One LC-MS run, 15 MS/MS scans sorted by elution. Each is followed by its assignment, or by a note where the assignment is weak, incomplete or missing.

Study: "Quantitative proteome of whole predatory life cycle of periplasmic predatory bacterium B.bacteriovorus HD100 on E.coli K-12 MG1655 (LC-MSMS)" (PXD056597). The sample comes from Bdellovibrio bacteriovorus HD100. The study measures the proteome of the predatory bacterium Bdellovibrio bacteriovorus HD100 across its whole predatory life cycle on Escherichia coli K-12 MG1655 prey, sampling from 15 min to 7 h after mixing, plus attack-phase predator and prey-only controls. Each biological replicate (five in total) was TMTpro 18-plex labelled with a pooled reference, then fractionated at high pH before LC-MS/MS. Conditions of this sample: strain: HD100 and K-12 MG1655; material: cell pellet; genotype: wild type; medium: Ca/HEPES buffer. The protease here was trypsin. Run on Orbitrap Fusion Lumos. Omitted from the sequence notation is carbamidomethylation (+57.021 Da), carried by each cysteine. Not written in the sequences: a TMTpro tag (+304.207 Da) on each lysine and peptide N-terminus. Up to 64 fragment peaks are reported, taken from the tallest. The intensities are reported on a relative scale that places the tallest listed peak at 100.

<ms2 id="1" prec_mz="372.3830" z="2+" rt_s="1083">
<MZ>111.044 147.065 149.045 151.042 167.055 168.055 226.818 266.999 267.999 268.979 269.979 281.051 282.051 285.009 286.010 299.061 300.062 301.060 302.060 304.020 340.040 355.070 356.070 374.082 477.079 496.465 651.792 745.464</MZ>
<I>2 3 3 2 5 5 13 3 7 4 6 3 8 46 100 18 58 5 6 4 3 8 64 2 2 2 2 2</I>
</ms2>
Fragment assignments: none
Best match: not identified

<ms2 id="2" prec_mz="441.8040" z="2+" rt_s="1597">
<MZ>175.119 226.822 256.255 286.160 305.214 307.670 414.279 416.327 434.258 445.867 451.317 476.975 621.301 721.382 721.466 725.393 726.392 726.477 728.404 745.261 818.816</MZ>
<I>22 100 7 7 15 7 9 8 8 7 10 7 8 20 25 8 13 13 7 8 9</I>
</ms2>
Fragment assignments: none
Best match: no confident match

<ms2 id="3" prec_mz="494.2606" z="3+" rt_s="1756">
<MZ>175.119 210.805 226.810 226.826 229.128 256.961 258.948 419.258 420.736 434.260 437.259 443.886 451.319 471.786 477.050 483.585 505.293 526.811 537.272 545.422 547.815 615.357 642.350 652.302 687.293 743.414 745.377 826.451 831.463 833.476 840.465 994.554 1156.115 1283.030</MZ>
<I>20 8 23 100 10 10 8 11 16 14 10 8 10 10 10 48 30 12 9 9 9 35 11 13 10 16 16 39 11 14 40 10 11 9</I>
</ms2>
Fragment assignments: none
Best match: not identified

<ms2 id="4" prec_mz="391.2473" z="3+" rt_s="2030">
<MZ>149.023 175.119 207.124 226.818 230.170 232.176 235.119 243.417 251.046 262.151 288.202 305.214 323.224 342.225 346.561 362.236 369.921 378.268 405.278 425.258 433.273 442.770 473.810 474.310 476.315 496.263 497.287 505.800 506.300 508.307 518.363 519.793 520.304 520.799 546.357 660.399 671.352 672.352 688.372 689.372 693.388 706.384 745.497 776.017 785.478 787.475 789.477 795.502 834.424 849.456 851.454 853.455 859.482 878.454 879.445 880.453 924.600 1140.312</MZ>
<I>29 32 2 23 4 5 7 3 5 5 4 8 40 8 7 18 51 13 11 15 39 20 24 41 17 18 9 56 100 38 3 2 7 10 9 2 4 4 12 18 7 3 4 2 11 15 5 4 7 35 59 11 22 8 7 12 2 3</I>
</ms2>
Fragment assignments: none
Best match: unknown

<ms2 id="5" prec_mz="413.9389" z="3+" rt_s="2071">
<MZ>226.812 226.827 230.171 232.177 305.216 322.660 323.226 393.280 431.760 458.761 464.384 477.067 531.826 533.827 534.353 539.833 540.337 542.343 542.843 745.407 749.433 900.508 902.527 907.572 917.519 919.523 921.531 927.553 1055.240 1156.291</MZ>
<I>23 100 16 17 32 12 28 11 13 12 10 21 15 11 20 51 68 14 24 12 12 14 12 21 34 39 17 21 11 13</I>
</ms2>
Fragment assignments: none
Best match: no reliable match

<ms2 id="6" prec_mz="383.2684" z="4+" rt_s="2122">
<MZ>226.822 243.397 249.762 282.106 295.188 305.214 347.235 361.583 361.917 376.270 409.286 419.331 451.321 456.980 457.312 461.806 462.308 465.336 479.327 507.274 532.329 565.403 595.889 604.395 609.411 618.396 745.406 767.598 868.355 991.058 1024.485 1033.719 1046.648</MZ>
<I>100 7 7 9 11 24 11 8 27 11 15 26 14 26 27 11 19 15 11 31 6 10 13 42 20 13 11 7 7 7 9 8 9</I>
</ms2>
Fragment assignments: none
Best match: no reliable match

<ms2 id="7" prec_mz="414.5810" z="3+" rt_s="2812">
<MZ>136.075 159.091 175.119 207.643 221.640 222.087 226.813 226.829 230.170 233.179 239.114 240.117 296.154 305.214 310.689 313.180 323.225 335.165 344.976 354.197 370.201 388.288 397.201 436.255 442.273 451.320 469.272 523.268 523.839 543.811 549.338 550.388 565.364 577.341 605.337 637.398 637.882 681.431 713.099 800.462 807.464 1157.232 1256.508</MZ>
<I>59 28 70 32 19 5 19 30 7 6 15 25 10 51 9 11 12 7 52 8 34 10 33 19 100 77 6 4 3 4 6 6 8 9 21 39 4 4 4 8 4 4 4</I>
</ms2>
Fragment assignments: none
Best match: not identified

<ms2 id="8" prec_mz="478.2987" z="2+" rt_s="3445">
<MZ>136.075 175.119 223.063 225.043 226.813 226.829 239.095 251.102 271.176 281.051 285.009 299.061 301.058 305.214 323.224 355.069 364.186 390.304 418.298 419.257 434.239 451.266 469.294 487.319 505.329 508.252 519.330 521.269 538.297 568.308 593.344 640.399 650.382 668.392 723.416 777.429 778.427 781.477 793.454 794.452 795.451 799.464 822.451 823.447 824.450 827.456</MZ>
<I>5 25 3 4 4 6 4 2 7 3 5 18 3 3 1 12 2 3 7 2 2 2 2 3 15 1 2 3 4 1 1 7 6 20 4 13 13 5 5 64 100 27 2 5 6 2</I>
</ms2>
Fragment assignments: none
Best match: unidentified

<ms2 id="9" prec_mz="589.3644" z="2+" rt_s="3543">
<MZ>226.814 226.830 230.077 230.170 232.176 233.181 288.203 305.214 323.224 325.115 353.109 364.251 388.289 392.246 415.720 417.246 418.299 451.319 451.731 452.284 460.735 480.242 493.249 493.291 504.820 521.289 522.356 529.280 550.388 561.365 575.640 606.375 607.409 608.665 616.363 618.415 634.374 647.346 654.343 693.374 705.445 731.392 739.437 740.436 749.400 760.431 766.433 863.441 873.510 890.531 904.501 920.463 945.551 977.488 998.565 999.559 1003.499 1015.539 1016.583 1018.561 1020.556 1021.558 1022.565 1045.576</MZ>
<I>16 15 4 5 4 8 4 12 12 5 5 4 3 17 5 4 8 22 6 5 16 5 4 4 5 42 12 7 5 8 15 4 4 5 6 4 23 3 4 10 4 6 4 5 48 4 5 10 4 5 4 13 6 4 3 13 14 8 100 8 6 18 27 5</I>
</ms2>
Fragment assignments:
y2 288.20
y6 647.35
y7 760.43
b1 418.30
b3 618.42
b4 705.45
b6 890.53
intact tag 305.21
Best match: LLSSQGLR
ID confidence: 60%
Other candidates: other 40%

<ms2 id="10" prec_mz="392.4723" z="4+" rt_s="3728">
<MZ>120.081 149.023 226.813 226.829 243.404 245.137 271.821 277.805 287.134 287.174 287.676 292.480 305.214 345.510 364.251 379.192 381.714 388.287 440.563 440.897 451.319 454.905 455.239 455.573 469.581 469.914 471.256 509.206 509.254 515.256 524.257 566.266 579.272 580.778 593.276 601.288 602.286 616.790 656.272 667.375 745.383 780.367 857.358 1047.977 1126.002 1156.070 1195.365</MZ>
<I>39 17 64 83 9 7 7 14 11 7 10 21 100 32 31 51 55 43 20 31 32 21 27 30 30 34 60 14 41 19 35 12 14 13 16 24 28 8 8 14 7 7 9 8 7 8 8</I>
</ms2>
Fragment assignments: none
Best match: unassigned

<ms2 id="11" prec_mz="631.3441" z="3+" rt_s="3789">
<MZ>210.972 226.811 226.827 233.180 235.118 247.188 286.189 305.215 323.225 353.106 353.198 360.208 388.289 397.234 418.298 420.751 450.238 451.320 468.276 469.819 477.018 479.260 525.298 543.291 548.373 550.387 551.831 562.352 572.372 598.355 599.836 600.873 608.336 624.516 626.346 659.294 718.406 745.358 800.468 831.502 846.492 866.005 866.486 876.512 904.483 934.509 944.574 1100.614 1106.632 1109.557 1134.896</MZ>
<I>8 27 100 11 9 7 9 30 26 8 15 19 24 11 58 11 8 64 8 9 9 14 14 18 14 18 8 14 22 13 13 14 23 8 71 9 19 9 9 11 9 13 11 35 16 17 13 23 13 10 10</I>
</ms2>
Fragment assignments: none
Best match: no confident match

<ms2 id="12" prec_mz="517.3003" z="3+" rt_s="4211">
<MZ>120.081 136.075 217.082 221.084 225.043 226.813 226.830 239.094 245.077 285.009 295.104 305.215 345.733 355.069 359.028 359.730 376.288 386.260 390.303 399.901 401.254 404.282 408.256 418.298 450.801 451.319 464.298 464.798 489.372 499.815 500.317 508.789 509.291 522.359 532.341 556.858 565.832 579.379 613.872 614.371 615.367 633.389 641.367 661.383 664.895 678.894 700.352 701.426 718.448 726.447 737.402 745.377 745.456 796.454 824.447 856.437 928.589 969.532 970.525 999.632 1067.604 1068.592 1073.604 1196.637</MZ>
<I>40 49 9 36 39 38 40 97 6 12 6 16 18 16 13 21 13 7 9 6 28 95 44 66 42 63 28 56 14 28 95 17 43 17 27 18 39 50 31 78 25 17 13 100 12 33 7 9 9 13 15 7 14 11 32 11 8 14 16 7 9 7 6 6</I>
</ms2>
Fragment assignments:
y1 451.32
y2 522.36
y3 579.38
y4 726.45
b1 418.30
b2 532.34
b3 661.38
b4 824.45
a1 390.30
a3 633.39
a4 796.45
Imm-F 120.08
Imm-Y 136.08
intact tag 305.22
Best match: LNEYFGAK
ID confidence: 98%
Precursor mass error: -0.4 ppm | Matched intensity: 29% | Protein match: Molecular chaperone, Hsp70 family (hsp, Q6MI83) | Protein's organism: Bdellovibrio bacteriovorus | Stretches of unproven order: none

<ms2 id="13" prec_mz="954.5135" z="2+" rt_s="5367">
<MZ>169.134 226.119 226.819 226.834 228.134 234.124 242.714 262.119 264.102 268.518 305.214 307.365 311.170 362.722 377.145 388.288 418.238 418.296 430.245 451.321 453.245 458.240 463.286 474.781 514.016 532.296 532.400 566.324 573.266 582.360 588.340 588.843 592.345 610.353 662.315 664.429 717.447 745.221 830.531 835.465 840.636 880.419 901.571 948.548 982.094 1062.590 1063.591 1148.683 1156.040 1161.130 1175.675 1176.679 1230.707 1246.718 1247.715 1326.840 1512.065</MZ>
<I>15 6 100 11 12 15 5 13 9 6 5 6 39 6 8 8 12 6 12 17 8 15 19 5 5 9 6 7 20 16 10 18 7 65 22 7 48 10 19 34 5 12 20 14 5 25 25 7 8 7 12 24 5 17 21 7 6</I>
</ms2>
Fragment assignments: none
Best match: no peptide assigned

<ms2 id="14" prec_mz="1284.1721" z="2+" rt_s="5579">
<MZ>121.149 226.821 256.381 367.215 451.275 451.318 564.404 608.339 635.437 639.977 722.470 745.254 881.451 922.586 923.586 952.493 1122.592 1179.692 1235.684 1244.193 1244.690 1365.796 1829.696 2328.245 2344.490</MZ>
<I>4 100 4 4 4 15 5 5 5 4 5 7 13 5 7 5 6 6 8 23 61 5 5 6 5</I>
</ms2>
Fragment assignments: none
Best match: unassigned

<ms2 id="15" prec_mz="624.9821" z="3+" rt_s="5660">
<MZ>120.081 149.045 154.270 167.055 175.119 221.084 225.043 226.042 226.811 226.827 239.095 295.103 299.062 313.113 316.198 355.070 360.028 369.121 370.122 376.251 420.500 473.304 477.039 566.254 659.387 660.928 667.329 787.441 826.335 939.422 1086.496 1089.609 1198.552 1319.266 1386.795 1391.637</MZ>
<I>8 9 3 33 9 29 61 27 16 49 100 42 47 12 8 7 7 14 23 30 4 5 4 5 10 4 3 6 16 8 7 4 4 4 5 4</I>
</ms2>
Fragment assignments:
y1 175.12
y4 566.25
y6 826.34
y7 939.42
y8 1086.50
b1 376.25
b2 473.30
b3 659.39
b4 787.44
Imm-F 120.08
Best match: APWQFIMEEFDR
ID confidence: 95%
Precursor mass error: +2.3 ppm | Matched intensity: 17% | Protein match: Putative transferase (Bd3156, Q6MIJ9) | Protein's organism: Bdellovibrio bacteriovorus | Stretches of unproven order: M7-E8, E9-D11